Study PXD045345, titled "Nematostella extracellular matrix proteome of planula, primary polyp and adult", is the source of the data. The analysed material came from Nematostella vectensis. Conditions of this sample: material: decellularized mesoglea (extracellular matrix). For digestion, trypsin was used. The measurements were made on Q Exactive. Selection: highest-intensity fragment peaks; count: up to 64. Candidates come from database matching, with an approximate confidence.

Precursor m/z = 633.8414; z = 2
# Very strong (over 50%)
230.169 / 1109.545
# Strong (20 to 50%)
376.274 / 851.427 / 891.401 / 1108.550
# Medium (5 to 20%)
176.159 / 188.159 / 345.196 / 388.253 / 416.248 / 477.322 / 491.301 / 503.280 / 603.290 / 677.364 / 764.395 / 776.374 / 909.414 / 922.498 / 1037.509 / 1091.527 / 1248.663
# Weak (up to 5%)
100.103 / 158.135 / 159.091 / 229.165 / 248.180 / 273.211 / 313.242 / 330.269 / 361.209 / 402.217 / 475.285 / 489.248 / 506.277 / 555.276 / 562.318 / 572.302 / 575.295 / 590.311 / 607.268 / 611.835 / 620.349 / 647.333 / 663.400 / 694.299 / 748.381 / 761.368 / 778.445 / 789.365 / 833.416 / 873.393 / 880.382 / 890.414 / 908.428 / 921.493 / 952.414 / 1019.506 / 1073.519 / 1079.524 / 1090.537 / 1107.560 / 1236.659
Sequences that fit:
- (tmt)-WSSGEDK(tmt) - 0.99
PTMs: a TMT 6/10/11-plex tag on the N-terminus and a TMT 6/10/11-plex tag on K7
Formula: C50[13C]8H89N11[15N]2O18
Theoretical neutral mass: 1265.6658 Da
Matched intensity: 47%
Source protein: PPM-type phosphatase domain-containing protein (NEMVEDRAFT_v1g213347, A7SJS2)
Taxon: Nematostella vectensis
Neutral mass: 1265.668 Da
Residues the ladder does not order: none
Assignments:
immonium W	159.091
tag ion	230.169
y1	376.274
a1	388.253
b1	416.248
a2	475.285
y2	491.301
b2	503.280
a3	562.318
b3-H2O	572.302
b3	590.311
y3	620.349
b4	647.333
y4	677.364
a5	748.381
y5	764.395
b5	776.374
y6-H2O	833.416
y6	851.427
b6-H2O	873.393
b6	891.401